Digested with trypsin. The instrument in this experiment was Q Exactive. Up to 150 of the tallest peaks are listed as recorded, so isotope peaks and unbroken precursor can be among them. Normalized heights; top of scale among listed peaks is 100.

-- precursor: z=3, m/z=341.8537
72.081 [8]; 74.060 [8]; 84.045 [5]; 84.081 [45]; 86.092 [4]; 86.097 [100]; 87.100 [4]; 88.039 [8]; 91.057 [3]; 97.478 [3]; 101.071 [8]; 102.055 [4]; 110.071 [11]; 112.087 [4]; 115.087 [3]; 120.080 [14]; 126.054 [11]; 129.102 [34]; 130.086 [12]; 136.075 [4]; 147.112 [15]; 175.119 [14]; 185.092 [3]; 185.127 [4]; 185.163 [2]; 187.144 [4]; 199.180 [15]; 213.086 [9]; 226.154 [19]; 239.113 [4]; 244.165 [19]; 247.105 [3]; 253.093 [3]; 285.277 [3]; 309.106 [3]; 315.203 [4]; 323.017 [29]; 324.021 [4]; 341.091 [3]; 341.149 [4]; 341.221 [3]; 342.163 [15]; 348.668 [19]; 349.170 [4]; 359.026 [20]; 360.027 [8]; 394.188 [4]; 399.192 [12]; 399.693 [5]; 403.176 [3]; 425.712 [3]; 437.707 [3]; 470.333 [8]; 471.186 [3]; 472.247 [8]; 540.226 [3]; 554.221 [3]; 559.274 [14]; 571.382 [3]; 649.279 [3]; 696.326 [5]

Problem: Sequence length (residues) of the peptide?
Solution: Peptide length = 9 residues.

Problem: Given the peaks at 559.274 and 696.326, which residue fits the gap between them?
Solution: The match is histidine (H): gap 137.052, residue mass 137.059.

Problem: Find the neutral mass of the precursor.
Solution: (m/z − 1.00728) × 3 = 1022.539 Da.

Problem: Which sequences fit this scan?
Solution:
* LLTHDEAPK (secure)

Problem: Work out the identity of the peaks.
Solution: 147.112 y1 +K; 74.060 y1²⁺; 244.165 y2 +P; 315.203 y3 +A; 559.274 y5 +DE; 696.326 y6 +H; 348.668 y6²⁺; 399.192 y7²⁺ +T; 129.102 y1-H2O; 130.086 y1-NH3; 226.154 y2-H2O; 199.180 a2; 239.113 TH internal; 253.093 HD internal; 84.045 E-H2O immonium; 84.081 K-NH3 immonium; 86.097 L/I immonium; 88.039 D immonium; 102.055 E immonium; 110.071 H immonium; 87.100 L/I immonium 13C; 349.170 y6²⁺ 13C; 399.693 y7²⁺ 13C